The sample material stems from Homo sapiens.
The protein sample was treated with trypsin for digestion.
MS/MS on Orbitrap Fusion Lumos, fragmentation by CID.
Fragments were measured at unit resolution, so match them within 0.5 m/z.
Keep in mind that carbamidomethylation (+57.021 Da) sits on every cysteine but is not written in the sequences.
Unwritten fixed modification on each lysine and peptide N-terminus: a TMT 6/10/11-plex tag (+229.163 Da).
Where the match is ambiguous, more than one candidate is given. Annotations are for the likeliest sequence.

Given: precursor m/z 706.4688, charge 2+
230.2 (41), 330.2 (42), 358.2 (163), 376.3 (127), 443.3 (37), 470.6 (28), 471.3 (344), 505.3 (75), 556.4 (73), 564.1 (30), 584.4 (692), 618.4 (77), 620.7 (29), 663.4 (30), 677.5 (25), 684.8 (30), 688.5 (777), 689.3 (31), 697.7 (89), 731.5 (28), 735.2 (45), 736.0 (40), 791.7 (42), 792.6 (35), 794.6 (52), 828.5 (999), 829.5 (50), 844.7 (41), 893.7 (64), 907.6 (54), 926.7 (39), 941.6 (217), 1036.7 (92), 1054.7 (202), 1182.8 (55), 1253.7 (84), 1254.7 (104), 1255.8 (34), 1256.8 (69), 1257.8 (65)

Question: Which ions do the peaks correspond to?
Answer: 828.5 is y5 | 584.4 is b3 | 471.3 is b2 | 941.6 is y6 | 1054.7 is y7 | 358.2 is b1 | 376.3 is y1 | 1036.7 is b7 | 697.7 is p-H2O++ | 618.4 is y3 | 505.3 is y2 | 556.4 is a3 | 907.6 is b6 | 794.6 is b5 | 829.5 is y5 isotope | 330.2 is a1 | 443.3 is a2 | 663.4 is b4-H2O | 731.5 is y4

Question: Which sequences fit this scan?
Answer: QLLPLLEK
Est. probability: 0.90
Other candidates: QIIPLLEK, probability 0.10
The I/L forms fit the peaks equally well.

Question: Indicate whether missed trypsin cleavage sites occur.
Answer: None present.

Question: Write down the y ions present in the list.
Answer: y1, y2, y3, y4, y5, y6 and y7.

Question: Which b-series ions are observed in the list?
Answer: b1, b2, b3, b5, b6 and b7.

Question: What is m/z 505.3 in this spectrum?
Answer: m/z 505.3 represents y2, namely the last 2 residues (EK), charge 1+.